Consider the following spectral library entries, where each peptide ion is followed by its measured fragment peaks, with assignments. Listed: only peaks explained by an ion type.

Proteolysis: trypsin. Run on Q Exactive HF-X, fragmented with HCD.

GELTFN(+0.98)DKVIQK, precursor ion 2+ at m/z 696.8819
(101.073, 22) "immonium Q"
(102.056, 14) "immonium E"
(120.082, 100) "immonium F"
(129.104, 65) "y1-H2O"
(130.088, 32) "y1-NH3"
(147.115, 90) "y1"
(159.079, 29) "a2"
(187.074, 78) "b2"
(257.164, 17) "y2-H2O"
(258.150, 32) "y2-NH3"
(272.165, 14) "a3"
(275.175, 26) "y2"
(300.160, 49) "b3"
(388.259, 28) "y3"
(401.207, 46) "b4"
(487.333, 14) "y4"
(496.780, 32) "y8^2"
(547.307, 40) "y9^2"
(603.848, 36) "y10^2"
(615.423, 20) "y5"
(687.883, 17) "p-H2O^2"
(730.460, 46) "y6"
(845.484, 100) "y7"
(977.505, 14) "a9"
(992.555, 80) "y8"
(1005.494, 14) "b9"
(1093.602, 43) "y9"
(1118.577, 32) "b10"
ID confidence: 0.99

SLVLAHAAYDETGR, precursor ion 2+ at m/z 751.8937
(110.073, 49) "immonium H"
(136.077, 19) "immonium Y"
(173.131, 37) "a2"
(175.121, 33) "y1"
(201.126, 72) "b2"
(300.195, 95) "b3"
(333.193, 16) "y3"
(413.283, 23) "b4"
(462.238, 27) "y4"
(484.319, 14) "b5"
(510.236, 59) "y9^2"
(545.756, 22) "y10^2"
(577.269, 12) "y5"
(593.384, 11) "a6"
(602.299, 39) "y11^2"
(621.380, 24) "b6"
(651.836, 30) "y12^2"
(692.420, 17) "b7"
(740.331, 24) "y6"
(811.367, 63) "y7"
(882.405, 86) "y8"
(1019.467, 100) "y9"
(1090.507, 63) "y10"
(1203.589, 33) "y11"
ID confidence: 0.99